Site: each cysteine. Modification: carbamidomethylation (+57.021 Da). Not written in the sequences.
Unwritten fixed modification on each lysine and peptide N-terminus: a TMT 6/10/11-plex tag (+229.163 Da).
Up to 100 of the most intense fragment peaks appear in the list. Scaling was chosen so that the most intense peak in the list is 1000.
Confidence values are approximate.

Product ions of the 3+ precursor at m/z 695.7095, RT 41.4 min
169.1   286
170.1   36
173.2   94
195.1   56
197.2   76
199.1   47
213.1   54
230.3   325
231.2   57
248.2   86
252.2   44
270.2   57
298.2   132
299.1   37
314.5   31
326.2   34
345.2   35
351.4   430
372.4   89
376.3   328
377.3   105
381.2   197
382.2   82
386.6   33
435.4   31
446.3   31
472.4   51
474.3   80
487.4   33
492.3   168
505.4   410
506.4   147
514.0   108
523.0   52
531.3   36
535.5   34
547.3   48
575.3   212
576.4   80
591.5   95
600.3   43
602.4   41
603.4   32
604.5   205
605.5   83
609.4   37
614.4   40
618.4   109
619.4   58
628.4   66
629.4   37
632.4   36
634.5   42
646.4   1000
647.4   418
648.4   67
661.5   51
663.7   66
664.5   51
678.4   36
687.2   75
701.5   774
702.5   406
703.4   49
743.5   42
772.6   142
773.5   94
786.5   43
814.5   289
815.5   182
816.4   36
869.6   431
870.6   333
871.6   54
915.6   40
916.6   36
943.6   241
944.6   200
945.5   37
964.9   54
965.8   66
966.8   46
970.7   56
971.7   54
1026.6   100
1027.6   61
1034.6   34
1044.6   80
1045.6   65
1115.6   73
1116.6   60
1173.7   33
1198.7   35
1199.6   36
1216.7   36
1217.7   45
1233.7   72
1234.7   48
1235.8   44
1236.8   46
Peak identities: y1 = 376.3, y2 = 505.4, y3 = 604.5, y4 = 701.5, y4^2 = 351.4, y5 = 772.6, y6 = 869.6, y7 = 970.7, b1^2 = 173.2, b2 = 474.3, b3 = 575.3, b4 = 646.4, b5 = 743.5, b5^2 = 372.4, b6 = 814.5, b7 = 943.6, b8 = 1044.6, b9 = 1115.6, b10 = 1216.7, y2-H2O = 487.4, b4-H2O = 628.4, b8-H2O = 1026.6, b8-H2O^2 = 514.0, b10-H2O = 1198.7, a2 = 446.3, a3 = 547.3, a4 = 618.4, y1 13C = 377.3, y2 13C = 506.4, b3 13C = 576.4, y3 13C = 605.5, b4 13C = 647.4, y4 13C = 702.5, b6 13C = 815.5, b8-H2O 13C = 1027.6, b8 13C = 1045.6, b9 13C = 1116.6
First choice: S(+27.99)ETAPAETATPAPVEK 80% or SET(+27.99)APAETATPAPVEK 5%
Same sequence; the site is what is uncertain.
From protein: Histone H1.5 (H1-5, P16401); Location: 2-17

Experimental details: The specimen is from Homo sapiens. Digested with trypsin. The spectra come from Orbitrap Fusion, and fragmentation was by HCD. Fragment m/z values are accurate only to about 0.5.